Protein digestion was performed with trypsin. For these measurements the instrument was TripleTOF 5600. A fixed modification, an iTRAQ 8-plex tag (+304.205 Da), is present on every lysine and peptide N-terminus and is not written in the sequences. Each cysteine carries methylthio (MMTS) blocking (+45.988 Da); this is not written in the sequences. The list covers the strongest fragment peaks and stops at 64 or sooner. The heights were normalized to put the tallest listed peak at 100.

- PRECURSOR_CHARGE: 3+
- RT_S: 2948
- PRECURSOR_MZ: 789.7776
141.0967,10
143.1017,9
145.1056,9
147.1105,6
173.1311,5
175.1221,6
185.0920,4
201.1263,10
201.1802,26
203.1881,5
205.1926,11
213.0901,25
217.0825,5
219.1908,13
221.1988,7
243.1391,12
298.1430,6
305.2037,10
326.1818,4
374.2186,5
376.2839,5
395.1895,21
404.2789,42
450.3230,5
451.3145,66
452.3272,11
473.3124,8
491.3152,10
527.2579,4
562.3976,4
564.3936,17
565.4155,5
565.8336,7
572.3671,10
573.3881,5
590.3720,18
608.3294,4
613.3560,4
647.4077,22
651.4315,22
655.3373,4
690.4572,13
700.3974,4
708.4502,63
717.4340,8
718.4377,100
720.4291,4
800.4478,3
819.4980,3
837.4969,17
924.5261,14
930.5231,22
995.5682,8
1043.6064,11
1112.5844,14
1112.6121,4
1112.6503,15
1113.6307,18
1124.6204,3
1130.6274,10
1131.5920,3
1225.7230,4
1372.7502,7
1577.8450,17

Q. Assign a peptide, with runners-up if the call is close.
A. VSVGAPDLSLEASEGSIK, 0.99

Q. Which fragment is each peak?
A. b5 = 718.4377, y1 = 451.3145, y4 = 708.4502, b1 = 404.2789, y3 = 651.4315, b4 = 647.4077, b7 = 930.5231, b3 = 590.3720, y2 = 564.3936, y5 = 837.4969, y6 = 924.5261, y4-H2O = 690.4572, b8 = 1043.6064, b9 = 1130.6274, b2 = 491.3152, b3-H2O = 572.3671, y7 = 995.5682, b11 = 1372.7502, internal SE = 217.0825, a1 = 376.2839, b9-H2O = 1112.6121, a3 = 562.3976, b10-H2O = 1225.7230, y5-H2O = 819.4980, y8 = 1124.6204

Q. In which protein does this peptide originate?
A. Neuroblast differentiation-associated protein AHNAK (AHNAK, Q09666), residues 5385 to 5402.

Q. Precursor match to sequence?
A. Calculation gives m/z 789.7791, hence an error of -1.9 ppm.

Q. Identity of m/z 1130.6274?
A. That's b9 at m/z 1130.6274, in other words the first 9 residues (VSVGAPDLS), charge 1+.